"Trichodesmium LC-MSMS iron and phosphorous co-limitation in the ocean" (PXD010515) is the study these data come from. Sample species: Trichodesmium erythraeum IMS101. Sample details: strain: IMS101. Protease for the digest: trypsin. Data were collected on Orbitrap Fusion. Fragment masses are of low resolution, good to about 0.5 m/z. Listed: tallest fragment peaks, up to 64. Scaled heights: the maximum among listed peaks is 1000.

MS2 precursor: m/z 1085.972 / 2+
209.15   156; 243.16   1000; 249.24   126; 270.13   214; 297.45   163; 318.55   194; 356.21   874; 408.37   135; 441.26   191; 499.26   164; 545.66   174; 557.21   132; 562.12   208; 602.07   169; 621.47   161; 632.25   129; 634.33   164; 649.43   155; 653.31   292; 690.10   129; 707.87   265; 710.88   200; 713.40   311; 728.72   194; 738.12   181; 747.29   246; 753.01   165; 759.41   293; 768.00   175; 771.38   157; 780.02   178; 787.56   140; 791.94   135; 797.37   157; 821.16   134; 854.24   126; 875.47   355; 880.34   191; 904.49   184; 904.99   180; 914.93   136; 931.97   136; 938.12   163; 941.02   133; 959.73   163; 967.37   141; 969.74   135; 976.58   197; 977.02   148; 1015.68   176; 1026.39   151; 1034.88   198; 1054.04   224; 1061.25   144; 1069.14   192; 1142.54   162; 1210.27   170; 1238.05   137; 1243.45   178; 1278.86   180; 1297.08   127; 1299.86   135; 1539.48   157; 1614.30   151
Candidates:
1. IEIISDDEDSSSSDSTEVDK (0.90)
Chemical formula: C86H139N21O44; Explained intensity: 21%; Bonds covered: 4 of 19; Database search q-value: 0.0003; Source protein: Polyhydroxyalkanoate synthesis regulator phasin (Tery_1600, Q115E5); Residues: 87-106; Residues whose order the peaks leave open: I1-E2, I4-S11, S13-K20
Peak identities: b2 at 243.16, b3 at 356.21, a4 at 441.26, b6-H2O at 653.31, y8 at 880.34, y9 at 967.37